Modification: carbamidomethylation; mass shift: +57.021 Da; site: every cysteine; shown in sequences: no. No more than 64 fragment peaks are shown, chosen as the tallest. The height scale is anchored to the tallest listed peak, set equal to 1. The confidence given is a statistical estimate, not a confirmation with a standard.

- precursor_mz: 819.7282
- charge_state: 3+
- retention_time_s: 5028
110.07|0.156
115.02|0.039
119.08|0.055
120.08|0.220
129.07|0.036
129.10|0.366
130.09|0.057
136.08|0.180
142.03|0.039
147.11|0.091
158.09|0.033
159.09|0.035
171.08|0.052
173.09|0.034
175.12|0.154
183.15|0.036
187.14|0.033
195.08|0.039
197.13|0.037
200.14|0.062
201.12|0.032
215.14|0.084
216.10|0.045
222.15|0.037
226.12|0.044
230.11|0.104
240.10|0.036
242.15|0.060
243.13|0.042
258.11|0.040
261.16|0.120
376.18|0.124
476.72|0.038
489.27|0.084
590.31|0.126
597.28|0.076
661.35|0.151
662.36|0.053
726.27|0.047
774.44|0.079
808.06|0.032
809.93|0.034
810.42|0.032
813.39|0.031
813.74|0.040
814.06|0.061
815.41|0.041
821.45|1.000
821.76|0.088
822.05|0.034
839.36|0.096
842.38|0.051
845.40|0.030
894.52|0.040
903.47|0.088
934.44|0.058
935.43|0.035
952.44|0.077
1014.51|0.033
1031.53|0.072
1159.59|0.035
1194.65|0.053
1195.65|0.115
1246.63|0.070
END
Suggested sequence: TQM[Oxidation]N[Deamidated]SFLLSTASQQEIATLDNK [fairly confident]
Mods: oxidation on M3 and deamidation on N4
Molecular formula: C103H169N27O40S
Mass error: -4.6 ppm
Matched intensity: 39%
Backbone bonds with an ion: 15 of 21
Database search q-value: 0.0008
Source protein: SWI/SNF-related matrix-associated actin-dependent regulator of chromatin subfamily D member 1 (SMARCD1, Q96GM5)
Protein's organism: Homo sapiens
Observed mass: 2456.163 Da
Assignments: 129.10 (y1-H2O+) | 120.08 (imm F) | 661.35 (y6+) | 590.31 (y5+) | 376.18 (y3+) | 261.16 (y2+) | 230.11 (b2+) | 839.36 (b7+) | 147.11 (y1+) | 903.47 (y8+) | 489.27 (y4+) | 774.44 (y7+) | 952.44 (b8+) | 1031.53 (y9+) | 1246.63 (y11+) | 814.06 (prec-NH3+++) | 130.09 (y1-NH3+) | 726.27 (b6+) | 1159.59 (y10+) | 1014.51 (y9-NH3+)

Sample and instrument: Sample from Homo sapiens. PBAF (expressed in Expi293F cells) mixed 1:1 with acetylated nucleosome plus ADP-BeF3, cross-linked with DSS, acetone precipitated, reduced, alkylated, trypsin digested, C18 desalted; EASY-nLC, Q Exactive DDA, pLink2 analysis. Sample conditions: strain: Expi293F; material: purified recombinant PBAF complex bound to acetylated nucleosome; treatment: DSS cross-linking with ADP-BeF3. Enzyme: trypsin. Instrument used: Q Exactive. Fragmentation used: HCD.